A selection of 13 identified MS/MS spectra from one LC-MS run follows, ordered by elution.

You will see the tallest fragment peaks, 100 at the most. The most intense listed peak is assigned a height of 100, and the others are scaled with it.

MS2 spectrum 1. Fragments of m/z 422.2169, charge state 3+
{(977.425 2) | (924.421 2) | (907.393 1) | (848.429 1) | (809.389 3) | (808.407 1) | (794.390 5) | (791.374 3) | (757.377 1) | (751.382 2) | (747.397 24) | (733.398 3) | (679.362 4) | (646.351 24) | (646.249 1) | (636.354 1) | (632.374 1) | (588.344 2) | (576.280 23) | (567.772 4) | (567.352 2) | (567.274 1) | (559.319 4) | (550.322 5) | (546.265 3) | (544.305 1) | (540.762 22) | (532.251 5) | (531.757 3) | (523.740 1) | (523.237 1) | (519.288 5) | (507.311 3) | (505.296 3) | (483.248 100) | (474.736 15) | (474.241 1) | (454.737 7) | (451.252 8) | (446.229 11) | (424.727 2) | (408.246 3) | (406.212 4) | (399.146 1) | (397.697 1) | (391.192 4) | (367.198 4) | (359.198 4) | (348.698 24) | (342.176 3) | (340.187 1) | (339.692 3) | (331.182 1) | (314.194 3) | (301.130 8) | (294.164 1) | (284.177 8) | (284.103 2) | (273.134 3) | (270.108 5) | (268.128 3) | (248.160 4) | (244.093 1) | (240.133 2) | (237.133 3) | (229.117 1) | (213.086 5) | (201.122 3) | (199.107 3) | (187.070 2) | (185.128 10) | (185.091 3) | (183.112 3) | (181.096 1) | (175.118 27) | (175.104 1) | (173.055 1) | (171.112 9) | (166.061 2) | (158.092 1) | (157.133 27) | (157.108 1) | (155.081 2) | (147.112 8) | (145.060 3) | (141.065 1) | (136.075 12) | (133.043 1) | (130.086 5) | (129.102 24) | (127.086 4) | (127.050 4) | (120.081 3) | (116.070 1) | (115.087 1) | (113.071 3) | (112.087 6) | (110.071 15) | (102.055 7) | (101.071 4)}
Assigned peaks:
102.055 immonium E
110.071 immonium H
112.087 immonium R-NH3
127.086 internal GP-CO
145.060 internal DG-CO
155.081 internal GP
157.108 y1-H2O
157.133 a2
158.092 y1-NH3
173.055 internal DG
175.118 y1
185.091 internal PD-CO
185.128 b2
187.070 internal AD
201.122 internal EV-CO
213.086 internal PD
229.117 internal EV
237.133 internal VH
244.093 internal ADG
270.108 internal DGP
284.177 y4++
294.164 internal HR
314.194 y2-NH3
339.692 y5-H2O++
340.187 y5-NH3++
348.698 y5++
397.697 y6-NH3++
406.212 y6++
451.252 y3-NH3
454.737 y7++
474.241 y8-H2O++
474.736 y8-NH3++
483.248 y8++
531.757 y9-H2O++
532.251 y9-NH3++
540.762 y9++
550.322 y4-NH3
567.274 y10-H2O++
567.352 y4
567.772 y10-NH3++
576.280 y10++
679.362 y5-NH3
794.390 y6-NH3
Potential peptides:
* IADGPDEVHRR, probability 0.99
Observed mass: 1263.629 Da

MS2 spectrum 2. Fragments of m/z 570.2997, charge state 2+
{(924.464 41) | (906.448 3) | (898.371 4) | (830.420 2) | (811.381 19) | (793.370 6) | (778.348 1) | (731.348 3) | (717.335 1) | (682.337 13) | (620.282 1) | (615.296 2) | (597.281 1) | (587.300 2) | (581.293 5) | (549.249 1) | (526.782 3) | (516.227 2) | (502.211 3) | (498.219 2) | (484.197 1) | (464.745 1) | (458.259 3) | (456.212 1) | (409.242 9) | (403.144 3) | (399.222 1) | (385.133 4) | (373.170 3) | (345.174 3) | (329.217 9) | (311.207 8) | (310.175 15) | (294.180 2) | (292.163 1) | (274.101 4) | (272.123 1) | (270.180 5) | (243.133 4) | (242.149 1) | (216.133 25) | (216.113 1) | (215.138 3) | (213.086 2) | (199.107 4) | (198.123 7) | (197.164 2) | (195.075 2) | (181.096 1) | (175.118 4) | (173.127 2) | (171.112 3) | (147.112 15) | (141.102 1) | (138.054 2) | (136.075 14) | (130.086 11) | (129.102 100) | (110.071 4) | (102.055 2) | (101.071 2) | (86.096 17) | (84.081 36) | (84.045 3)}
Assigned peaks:
84.045 immonium E-H2O
84.081 immonium K-NH3
86.096 immonium L/I
102.055 immonium E
129.102 y1-H2O
130.086 y1-NH3
136.075 immonium Y
147.112 y1
198.123 b2-H2O
199.107 b2-NH3
215.138 internal LE-CO
216.133 b2
243.133 internal LE
272.123 internal GDV
274.101 internal TGD
292.163 y2-H2O
310.175 y2
311.207 b3-H2O
329.217 b3
373.170 internal TGDV
403.144 internal ETGD
409.242 y3
458.259 b4
526.782 y9++
581.293 y5
682.337 y6
731.348 b7
793.370 y7-H2O
811.381 y7
830.420 b8
906.448 y8-H2O
924.464 y8
Potential peptides:
* SKLETGDVYK, probability 0.99
Observed mass: 1138.585 Da

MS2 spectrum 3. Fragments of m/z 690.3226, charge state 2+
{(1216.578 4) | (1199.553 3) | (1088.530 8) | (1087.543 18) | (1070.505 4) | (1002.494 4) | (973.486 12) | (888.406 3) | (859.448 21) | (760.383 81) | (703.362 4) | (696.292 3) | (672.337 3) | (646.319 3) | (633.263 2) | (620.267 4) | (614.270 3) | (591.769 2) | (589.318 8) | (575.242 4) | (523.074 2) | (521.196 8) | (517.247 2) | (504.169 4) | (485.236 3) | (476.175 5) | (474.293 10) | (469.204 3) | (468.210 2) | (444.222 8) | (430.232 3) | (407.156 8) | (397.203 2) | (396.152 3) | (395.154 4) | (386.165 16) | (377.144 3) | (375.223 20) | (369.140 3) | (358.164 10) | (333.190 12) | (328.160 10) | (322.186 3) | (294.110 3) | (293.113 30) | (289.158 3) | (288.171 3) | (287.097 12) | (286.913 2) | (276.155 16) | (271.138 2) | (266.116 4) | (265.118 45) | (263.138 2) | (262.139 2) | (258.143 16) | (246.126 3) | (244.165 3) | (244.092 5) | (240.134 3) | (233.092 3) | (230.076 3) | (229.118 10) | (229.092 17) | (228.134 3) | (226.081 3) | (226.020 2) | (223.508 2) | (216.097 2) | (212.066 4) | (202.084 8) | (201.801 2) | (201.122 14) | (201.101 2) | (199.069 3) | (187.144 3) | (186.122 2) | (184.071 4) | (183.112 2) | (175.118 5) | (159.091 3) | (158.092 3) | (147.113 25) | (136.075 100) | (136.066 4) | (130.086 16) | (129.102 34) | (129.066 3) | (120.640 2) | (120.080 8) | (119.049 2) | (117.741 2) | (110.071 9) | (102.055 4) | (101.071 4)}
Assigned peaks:
102.055 immonium E
129.102 y1-H2O
130.086 y1-NH3
136.075 immonium Y
147.113 y1
201.122 internal VE-CO
216.097 internal EN-CO
226.081 internal EN-H2O
229.092 internal NN
229.118 internal VE
230.076 internal ND
244.092 internal EN
258.143 y2-H2O
265.118 a2
271.138 internal NVG
276.155 y2
287.097 internal GND
293.113 b2
328.160 internal NNV
375.223 y3
386.165 internal VGND
407.156 b3
430.232 y8++
474.293 y4
504.169 b4-NH3
521.196 b4
589.318 y5
620.267 b5
703.362 y6
760.383 y7
859.448 y8
973.486 y9
1070.505 y10-NH3
1087.543 y10
1199.553 y11-NH3
1216.578 y11
Potential peptides:
* YENNVGNDVVEK, probability 0.99
Observed mass: 1378.631 Da

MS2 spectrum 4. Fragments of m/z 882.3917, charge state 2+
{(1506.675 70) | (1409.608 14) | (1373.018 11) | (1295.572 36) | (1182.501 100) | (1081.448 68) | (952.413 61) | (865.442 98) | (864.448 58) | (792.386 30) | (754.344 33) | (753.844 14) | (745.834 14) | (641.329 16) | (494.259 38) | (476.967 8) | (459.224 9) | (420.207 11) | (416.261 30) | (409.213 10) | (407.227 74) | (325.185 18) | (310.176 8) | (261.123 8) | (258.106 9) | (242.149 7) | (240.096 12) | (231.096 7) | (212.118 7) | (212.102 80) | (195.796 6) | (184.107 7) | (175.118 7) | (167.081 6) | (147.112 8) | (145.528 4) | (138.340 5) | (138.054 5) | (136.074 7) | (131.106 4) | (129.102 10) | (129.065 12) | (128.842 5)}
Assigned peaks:
175.118 y1
184.107 internal PN-CO
212.102 internal PN
231.096 internal TE
240.096 b2-H2O
242.149 internal IQ
258.106 b2
325.185 internal PNL
416.261 y3
753.844 y13++
792.386 y7
952.413 y8
1081.448 y9
1182.501 y10
1295.572 y11
1409.608 y12
1506.675 y13
Potential peptides:
* EQPNLTEC(cam)SSSDIQR, probability 0.90
Observed mass: 1762.769 Da

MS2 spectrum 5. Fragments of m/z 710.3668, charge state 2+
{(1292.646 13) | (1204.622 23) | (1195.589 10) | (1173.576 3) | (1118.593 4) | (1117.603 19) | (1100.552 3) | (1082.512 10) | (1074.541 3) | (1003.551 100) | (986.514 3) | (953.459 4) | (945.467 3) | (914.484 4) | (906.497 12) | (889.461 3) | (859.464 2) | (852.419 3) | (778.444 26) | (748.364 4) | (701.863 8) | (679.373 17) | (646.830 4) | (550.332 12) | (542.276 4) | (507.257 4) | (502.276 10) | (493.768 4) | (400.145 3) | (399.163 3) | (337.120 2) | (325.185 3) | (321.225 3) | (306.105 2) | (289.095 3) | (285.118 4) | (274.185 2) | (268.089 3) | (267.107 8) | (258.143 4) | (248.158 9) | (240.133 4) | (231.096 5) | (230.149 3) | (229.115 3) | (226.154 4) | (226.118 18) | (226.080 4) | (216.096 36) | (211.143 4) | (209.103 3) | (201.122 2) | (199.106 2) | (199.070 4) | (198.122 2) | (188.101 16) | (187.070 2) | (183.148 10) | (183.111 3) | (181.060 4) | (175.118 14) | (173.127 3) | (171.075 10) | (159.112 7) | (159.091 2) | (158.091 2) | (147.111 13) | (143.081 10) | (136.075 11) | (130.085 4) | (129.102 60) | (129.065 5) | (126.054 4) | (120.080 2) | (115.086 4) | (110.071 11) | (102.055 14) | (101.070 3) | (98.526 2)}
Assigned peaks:
101.070 immonium Q
102.055 immonium E
136.075 immonium Y
158.091 y1-NH3
175.118 y1
188.101 a2
198.122 internal PQ-CO
199.070 b2-NH3
201.122 internal VE-CO
216.096 b2
226.118 internal PQ
229.115 internal VE
274.185 y2
285.118 b3-H2O
325.185 internal PQV
399.163 b4-H2O
400.145 b4-NH3
493.768 y8-NH3++
502.276 y8++
550.332 y4
679.373 y5
778.444 y6
906.497 y7
986.514 y8-NH3
1003.551 y8
1117.603 y9
1204.622 y10
Potential peptides:
* NTSNPQVEYIVR, probability 0.99
Observed mass: 1418.719 Da

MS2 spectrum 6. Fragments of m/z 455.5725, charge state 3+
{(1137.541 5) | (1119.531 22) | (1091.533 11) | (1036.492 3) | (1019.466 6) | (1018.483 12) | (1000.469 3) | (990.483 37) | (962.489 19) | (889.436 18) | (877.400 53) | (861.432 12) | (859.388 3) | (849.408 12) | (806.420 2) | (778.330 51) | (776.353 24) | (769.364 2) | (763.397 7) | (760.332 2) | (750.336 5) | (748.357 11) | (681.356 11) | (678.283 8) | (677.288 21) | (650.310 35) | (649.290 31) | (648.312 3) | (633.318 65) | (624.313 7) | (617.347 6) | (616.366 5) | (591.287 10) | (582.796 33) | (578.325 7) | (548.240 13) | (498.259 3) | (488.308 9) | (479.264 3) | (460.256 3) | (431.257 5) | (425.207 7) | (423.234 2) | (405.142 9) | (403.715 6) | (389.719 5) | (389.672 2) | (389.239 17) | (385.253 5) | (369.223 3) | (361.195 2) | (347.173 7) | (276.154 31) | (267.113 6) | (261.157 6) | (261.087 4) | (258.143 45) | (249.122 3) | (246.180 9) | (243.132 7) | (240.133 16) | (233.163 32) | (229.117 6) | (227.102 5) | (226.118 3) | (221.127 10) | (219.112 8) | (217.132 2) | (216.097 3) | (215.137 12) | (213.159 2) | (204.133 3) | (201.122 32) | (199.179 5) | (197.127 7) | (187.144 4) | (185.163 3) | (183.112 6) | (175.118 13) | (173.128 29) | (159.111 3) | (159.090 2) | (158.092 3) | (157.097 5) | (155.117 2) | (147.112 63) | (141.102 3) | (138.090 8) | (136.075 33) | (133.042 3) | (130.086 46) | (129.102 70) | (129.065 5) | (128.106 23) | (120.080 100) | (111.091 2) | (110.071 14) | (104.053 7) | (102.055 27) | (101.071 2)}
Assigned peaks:
102.055 immonium E
120.080 immonium F
129.102 y1-H2O
130.086 y1-NH3
147.112 y1
173.128 a2
183.112 b2-H2O
185.163 internal VL-CO
201.122 b2
213.159 internal VL
215.137 internal LE-CO
221.127 internal TF-CO
229.117 internal EV
243.132 internal LE
249.122 internal TF
258.143 y2-H2O
276.154 y2
389.239 y3
488.308 y4
548.240 internal FRED
582.796 y9++
617.347 y5
624.313 y10-H2O++
633.318 y10++
748.357 b6
849.408 a7
859.388 b7-H2O
877.400 b7
Potential peptides:
* VTFREDEVLEK, probability 0.99
Observed mass: 1363.696 Da

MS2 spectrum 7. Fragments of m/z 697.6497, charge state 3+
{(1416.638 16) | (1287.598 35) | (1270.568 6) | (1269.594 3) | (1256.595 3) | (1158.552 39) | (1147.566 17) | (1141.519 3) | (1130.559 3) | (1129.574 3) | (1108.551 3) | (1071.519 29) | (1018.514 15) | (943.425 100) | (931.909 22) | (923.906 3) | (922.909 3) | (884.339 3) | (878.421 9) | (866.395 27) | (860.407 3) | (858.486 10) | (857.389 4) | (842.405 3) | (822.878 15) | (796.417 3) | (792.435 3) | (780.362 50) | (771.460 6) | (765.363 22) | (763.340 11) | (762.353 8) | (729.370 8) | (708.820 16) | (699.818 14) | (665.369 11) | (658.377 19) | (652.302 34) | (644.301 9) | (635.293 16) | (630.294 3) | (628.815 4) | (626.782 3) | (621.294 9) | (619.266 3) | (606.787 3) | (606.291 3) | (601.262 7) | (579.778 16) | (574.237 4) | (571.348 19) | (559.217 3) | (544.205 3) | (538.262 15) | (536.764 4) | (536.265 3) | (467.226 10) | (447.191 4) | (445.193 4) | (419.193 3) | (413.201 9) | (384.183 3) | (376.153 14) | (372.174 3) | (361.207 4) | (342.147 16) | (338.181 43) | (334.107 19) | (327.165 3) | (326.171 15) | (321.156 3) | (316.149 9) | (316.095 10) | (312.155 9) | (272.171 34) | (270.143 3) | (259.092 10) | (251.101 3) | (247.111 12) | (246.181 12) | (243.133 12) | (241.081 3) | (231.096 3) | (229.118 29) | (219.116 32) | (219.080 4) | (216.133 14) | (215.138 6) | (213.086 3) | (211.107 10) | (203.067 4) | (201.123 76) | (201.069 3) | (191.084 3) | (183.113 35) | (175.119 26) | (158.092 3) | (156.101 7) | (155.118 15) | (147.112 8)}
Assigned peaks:
158.092 y1-NH3
175.119 y1
191.084 internal MS-CO
201.069 internal MS-H2O
201.123 a2
203.067 internal SD
211.107 b2-H2O
215.138 internal LE-CO
216.133 internal SK
219.080 internal MS
229.118 b2
231.096 internal EE-CO
241.081 internal EE-H2O
243.133 internal LE
259.092 internal EE
316.095 internal MSD-H2O
316.149 internal SDL
321.156 y2-NH3
334.107 internal MSD
338.181 y2
342.147 b3-H2O
372.174 internal LEE
419.193 a4
445.193 internal SDLE
447.191 b4
467.226 y3
536.265 y8++
536.764 y8++ isotope
538.262 y4
544.205 b5-H2O
579.778 y9++
635.293 y10-H2O++
644.301 y10++
652.302 y5
699.818 y11-H2O++
708.820 y11++
762.353 y6-H2O
763.340 y6-NH3
765.363 y12++
780.362 y6
822.878 y13++
857.389 y14-H2O++
866.395 y14++
922.909 y15-H2O++
931.909 y15++
943.425 y7
1071.519 y8
1141.519 y9-NH3
1158.552 y9
1269.594 y10-H2O
1270.568 y10-NH3
1287.598 y10
1416.638 y11
Potential peptides:
* EVMSDLEESKYQNAEYR, probability 0.99
Observed mass: 2089.927 Da

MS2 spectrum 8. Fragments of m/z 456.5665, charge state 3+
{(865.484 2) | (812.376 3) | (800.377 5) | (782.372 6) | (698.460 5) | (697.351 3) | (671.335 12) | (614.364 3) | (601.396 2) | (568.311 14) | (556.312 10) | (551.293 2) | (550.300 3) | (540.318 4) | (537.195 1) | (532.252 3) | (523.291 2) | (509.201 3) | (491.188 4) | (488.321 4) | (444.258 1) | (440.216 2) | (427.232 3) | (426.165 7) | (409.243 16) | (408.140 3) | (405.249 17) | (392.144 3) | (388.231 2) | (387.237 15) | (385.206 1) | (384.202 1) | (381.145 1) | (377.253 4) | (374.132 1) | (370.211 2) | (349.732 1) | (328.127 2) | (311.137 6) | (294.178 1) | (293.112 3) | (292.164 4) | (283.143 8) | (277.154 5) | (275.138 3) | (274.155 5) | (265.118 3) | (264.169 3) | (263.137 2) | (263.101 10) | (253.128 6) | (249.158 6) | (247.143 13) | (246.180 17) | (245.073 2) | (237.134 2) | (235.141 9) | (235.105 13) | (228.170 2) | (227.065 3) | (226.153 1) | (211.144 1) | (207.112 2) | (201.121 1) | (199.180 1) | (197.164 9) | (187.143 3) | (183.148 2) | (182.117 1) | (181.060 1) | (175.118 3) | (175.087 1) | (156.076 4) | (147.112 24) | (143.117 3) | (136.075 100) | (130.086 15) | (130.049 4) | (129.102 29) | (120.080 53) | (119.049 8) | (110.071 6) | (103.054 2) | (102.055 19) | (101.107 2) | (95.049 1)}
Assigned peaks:
101.107 a1
102.055 immonium E
120.080 immonium F
129.102 y1-H2O
130.086 y1-NH3
136.075 immonium Y
147.112 y1
227.065 internal ED-H2O
228.170 y2-H2O
235.105 internal DF-CO
235.141 internal YV-CO
245.073 internal ED
246.180 y2
249.158 internal YI-CO
263.101 internal DF
263.137 internal YV
264.169 a2
265.118 internal YE-CO
274.155 b2-H2O
275.138 b2-NH3
277.154 internal YI
283.143 internal FY-CO
292.164 b2
293.112 internal YE
311.137 internal FY
374.132 internal EDF-H2O
377.253 a3
387.237 b3-H2O
392.144 internal EDF
405.249 b3
408.140 internal YED
409.243 y3
426.165 internal DFY
440.216 internal YIY
540.318 a4
550.300 b4-H2O
556.312 y4
568.311 b4
671.335 y5
697.351 b5
782.372 y6-H2O
800.377 y6
812.376 b6
Potential peptides:
* KYIYEDFYVK, probability 0.99
Observed mass: 1366.678 Da

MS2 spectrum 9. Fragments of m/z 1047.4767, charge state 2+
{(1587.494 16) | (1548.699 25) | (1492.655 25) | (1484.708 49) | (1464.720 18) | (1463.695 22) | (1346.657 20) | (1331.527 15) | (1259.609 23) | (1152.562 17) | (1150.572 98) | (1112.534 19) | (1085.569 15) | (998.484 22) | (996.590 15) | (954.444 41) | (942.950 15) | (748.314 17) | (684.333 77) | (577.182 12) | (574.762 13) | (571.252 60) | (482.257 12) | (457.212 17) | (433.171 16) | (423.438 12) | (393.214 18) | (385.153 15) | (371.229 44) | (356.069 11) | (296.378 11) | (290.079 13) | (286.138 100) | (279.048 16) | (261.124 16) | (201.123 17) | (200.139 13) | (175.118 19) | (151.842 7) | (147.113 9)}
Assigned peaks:
147.113 y1
286.138 b3
393.214 y3-CH4SO
433.171 internal GDIM(ox)
457.212 y3
482.257 b5-CH4SO
571.252 y4
684.333 y5
748.314 b7
998.484 y8
1112.534 y9
1259.609 y10
1346.657 y11
1548.699 y13
Potential peptides:
* IGDIM(ox)SDSFNTNVLNM(ox)YK, probability 0.99
Observed mass: 2092.939 Da

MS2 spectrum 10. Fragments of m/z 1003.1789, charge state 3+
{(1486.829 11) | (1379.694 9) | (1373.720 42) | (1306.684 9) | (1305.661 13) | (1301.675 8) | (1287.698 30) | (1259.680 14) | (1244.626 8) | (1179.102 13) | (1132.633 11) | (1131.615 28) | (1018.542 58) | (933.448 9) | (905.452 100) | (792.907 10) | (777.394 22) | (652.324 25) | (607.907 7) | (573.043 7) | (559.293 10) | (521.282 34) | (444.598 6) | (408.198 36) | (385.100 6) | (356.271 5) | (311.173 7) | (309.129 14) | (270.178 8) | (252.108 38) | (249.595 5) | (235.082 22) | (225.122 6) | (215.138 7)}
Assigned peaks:
215.138 internal TL
235.082 b2-NH3
252.108 b2
270.178 internal GVI
309.129 b3
408.198 b4
521.282 b5
559.293 y6
652.324 b6
777.394 y8
905.452 y10
1018.542 y11
1131.615 y12
1244.626 b24-H2O++
1259.680 y13
1373.720 y14
Potential peptides:
* NHGVIMPDANKENTLNQLIGAAFGAAGQR, probability 0.90
Observed mass: 3006.515 Da

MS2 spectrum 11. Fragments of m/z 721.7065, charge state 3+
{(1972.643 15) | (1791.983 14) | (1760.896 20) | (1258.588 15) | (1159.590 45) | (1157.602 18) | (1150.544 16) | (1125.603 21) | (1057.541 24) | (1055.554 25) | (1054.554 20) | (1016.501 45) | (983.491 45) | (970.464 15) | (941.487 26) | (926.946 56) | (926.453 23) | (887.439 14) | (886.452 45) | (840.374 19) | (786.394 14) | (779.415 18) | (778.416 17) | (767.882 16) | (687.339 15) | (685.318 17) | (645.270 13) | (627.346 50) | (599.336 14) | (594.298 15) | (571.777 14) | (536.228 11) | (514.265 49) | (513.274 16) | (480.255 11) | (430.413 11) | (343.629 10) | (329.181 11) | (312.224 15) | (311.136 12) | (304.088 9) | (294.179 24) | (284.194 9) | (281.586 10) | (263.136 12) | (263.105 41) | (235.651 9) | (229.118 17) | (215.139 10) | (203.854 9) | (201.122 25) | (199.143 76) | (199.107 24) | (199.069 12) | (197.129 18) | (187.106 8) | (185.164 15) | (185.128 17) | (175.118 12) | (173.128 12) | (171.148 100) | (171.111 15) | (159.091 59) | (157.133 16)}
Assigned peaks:
159.091 immonium W
171.148 a2
199.143 b2
284.194 internal VIA
294.179 y2
312.224 b3
480.255 y3
594.298 y4
687.339 y11-NH3++
767.882 y13++
778.416 y6
926.453 y16++
926.946 b17-NH3++
941.487 y7
1054.554 y8
1055.554 y8 isotope
1125.603 y9
Potential peptides:
* VVIAMDGSQHALYALNWFK, probability 0.99
Observed mass: 2162.098 Da

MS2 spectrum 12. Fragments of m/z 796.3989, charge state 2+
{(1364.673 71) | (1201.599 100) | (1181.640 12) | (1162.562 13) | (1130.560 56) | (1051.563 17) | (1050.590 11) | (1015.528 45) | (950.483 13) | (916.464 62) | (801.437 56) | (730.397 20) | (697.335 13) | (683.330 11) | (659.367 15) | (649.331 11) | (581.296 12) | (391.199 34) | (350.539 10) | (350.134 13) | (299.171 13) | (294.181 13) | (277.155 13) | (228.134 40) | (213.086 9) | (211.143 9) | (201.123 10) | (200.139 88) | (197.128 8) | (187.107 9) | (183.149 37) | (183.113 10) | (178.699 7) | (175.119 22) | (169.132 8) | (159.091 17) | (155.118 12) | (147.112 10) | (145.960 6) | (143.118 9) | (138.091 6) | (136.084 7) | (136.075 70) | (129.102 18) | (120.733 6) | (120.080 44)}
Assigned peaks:
136.075 immonium Y
159.091 immonium W
175.119 y1
200.139 a2
228.134 b2
277.155 internal LY
299.171 internal NAL
350.134 internal YAD
391.199 b3
659.367 y5
730.397 y6
801.437 y7
916.464 y8
1015.528 y9
1130.560 y10
1201.599 y11
1364.673 y12
Potential peptides:
* NLYADVDAAWNALR, probability 0.99
Observed mass: 1590.783 Da

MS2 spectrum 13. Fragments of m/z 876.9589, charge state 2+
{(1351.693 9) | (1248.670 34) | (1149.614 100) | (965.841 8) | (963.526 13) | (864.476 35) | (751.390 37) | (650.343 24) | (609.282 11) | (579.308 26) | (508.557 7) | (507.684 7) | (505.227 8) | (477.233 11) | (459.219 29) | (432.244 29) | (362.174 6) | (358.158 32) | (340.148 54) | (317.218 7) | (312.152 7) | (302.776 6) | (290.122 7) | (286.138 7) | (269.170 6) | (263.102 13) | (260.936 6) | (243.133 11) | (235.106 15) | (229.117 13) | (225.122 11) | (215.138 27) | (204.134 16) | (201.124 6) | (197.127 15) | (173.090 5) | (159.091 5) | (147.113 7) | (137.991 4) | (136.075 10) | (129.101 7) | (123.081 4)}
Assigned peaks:
129.101 y1-H2O
147.113 y1
173.090 internal TA
201.124 internal LD-CO
204.134 y2
215.138 a2
225.122 b2-H2O
229.117 internal LD
235.106 internal DF-CO
243.133 b2
263.102 internal DF
286.138 internal VGE
317.218 y3
340.148 b3-H2O
358.158 b3
432.244 y4
477.233 a4
505.227 b4
579.308 y5
650.343 y6
751.390 y7
864.476 y8
1149.614 y11
1248.670 y12
Potential peptides:
* ELDFVGEVITAFDLGK, probability 0.99
Observed mass: 1751.903 Da

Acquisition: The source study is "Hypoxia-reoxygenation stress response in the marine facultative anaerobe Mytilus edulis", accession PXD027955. The sample analysed here came from Mytilus edulis. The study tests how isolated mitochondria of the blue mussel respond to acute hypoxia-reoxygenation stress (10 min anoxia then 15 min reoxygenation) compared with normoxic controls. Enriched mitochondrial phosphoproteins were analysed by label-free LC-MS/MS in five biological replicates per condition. Sample conditions: material: digestive gland mitochondria; extract: phosphoprotein enrichment; treatment: hypoxia-reoxygenation (10 min anoxia, 15 min reoxygenation). Cleaved with trypsin. Mass spectrometer: Q Exactive.